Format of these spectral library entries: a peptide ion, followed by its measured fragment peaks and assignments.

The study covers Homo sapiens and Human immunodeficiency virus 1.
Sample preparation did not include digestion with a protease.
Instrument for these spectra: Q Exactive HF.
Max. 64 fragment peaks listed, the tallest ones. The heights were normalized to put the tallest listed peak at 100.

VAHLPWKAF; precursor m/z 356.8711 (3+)
81.070 , 6
84.081 , 16 K-NH3 immonium
86.096 , 71 L/I immonium
102.091 , 30
104.071 , 13
110.071 , 34 H immonium
120.081 , 30 F immonium
123.117 , 13
129.102 , 25
143.118 , 3 a2
155.118 , 5
159.092 , 9 W immonium
166.061 , 5
166.086 , 23 y1
181.108 , 11
192.077 , 18
200.140 , 4
202.108 , 18
209.103 , 100
217.122 , 10
223.155 , 7
237.124 , 11 y2
241.168 , 9
251.151 , 10
256.145 , 10
270.193 , 4
284.139 , 30
290.161 , 7 b3-H2O
298.155 , 13
298.165 , 19
302.196 , 8
304.177 , 7
308.172 , 58 b3
315.182 , 11
322.187 , 58 internal AHL
337.144 , 16
345.239 , 6
365.219 , 27 y3
367.211 , 3
385.269 , 38
386.219 , 4 internal WKA
393.261 , 5 a4
412.234 , 22 internal PWK
414.213 , 4
421.256 , 8 b4
451.267 , 5
465.261 , 6
483.271 , 21 internal PWKA
501.282 , 4
525.318 , 6 internal LPWK
551.298 , 10 y4
578.346 , 5
585.375 , 4
596.356 , 7
598.335 , 25
600.359 , 6
605.320 , 5
648.350 , 58 y5
761.435 , 15 y6
786.440 , 4
804.451 , 5
883.535 , 7
898.494 , 4 y7
969.530 , 7 y8
Confidence: 0.99